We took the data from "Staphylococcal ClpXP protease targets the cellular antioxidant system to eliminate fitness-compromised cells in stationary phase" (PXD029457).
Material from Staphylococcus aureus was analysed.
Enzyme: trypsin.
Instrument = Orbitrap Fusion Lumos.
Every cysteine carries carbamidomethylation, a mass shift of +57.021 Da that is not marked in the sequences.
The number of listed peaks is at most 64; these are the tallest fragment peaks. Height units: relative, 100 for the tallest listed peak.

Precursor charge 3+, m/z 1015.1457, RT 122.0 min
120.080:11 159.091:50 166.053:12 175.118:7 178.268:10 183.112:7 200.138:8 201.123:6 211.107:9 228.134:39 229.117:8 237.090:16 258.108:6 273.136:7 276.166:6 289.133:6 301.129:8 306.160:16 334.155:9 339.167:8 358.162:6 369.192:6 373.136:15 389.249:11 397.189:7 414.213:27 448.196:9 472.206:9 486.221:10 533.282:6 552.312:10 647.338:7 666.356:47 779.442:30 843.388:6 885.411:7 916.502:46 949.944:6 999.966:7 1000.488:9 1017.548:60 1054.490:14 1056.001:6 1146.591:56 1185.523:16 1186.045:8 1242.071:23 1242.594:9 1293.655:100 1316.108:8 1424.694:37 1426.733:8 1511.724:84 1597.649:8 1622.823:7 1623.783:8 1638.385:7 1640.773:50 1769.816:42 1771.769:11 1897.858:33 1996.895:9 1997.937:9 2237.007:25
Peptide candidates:
1. LNWFLDEQVEEESMFETHINYLTR (near certain, 99%)
Chemical formula: C137H199N33O44S; Monoisotopic mass: 3042.4069 Da; Matched intensity: 81%; Backbone bonds with an ion: 20 of 23; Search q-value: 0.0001; From protein: Bacterial non-heme ferritin (ftnA, Q99SZ3); Position in protein: 120-143; Neutral mass: 3042.415 Da; Order not shown by the fragments: L1-N2, D6-Q8
Fragment ions: 175.12 = y1 | 276.17 = y2 | 389.25 = y3 | 552.31 = y4 | 666.36 = y5 | 779.44 = y6 | 916.50 = y7 | 1017.55 = y8 | 1146.59 = y9 | 1293.66 = y10 | 647.34 = y10²⁺ | 1424.69 = y11 | 1511.72 = y12 | 1640.77 = y13 | 1769.82 = y14 | 885.41 = y14²⁺ | 949.94 = y15²⁺ | 1997.94 = y16 | 1185.52 = y19²⁺ | 1242.07 = y20²⁺ | 228.13 = b2 | 414.21 = b3 | 1054.49 = y17-H2O²⁺ | 2237.01 = y18-H2O | 211.11 = b2-NH3 | 397.19 = b3-NH3 | 200.14 = a2 | 201.12 = int. LD-CO | 229.12 = int. LD | 258.11 = int. EQ | 273.14 = int. NW-CO | 301.13 = int. NW | 306.16 = int. WF-CO | 334.16 = int. WF | 358.16 = int. LDE | 373.14 = int. DEQ | 448.20 = int. NWF | 472.21 = int. DEQV | 486.22 = int. LDEQ | 120.08 = immonium F | 159.09 = immonium W